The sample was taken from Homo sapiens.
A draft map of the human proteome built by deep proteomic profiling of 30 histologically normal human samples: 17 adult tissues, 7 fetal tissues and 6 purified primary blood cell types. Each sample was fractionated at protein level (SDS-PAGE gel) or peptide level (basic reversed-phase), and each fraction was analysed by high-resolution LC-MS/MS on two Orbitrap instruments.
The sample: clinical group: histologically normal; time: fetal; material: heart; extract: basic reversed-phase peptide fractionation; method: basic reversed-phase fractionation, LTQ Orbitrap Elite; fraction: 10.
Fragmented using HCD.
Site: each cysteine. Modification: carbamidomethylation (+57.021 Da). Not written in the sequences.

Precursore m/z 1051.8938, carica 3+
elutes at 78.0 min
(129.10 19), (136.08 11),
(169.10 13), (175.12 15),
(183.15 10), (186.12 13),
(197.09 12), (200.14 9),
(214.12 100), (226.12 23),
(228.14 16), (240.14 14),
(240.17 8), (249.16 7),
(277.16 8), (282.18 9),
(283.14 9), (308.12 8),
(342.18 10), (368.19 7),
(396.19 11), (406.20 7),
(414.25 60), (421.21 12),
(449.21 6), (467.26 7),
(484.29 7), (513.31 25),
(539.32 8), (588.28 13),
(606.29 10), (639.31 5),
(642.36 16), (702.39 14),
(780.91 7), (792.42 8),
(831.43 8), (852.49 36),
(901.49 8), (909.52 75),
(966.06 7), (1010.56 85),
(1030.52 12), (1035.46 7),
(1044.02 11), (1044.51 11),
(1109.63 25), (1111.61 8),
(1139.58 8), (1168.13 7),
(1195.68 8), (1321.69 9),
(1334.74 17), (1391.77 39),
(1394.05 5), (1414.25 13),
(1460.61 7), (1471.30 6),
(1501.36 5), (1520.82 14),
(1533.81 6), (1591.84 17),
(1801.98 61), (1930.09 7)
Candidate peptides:
1. VNIGGAGSYIYEKPLAEGPQVTGPIEVPAAR - 99%
Mods: none | Calculated mass: 3152.6506 Da | Mass error: +2.8 ppm | Share of listed intensity explained: 78% | Species: Homo sapiens | Measured neutral mass: 3152.660 Da | Residues the ladder does not order: V1-N2, G4-A6, G7-Y9, Y11-E12, P14-L15, P19-Q20, P24-I25, P28-A30
Peak labels:
ion	m/z
immonium Y	136.08
int PA	169.10
y1	175.12
a2	186.12
b2-NH3	197.09
int NI-CO	200.14
b2	214.12
int PQ	226.12
int NI	228.14
int PAA	240.14
int YI-CO	249.16
int YI	277.16
int PLA	282.18
int GPQ	283.14
int GSY	308.12
int NIGG	342.18
int IYE	406.20
y4	414.25
int YEK	421.21
y5	513.31
b8-NH3	639.31
y6	642.36
y8	852.49
y18++	901.49
y9	909.52
y10	1010.56
y11	1109.63
y21++	1111.61
y22++	1168.13
y25++	1321.69
y13	1334.74
y14	1391.77
y28++	1414.25
y15	1520.82
y16	1591.84
y18	1801.98
y19	1930.09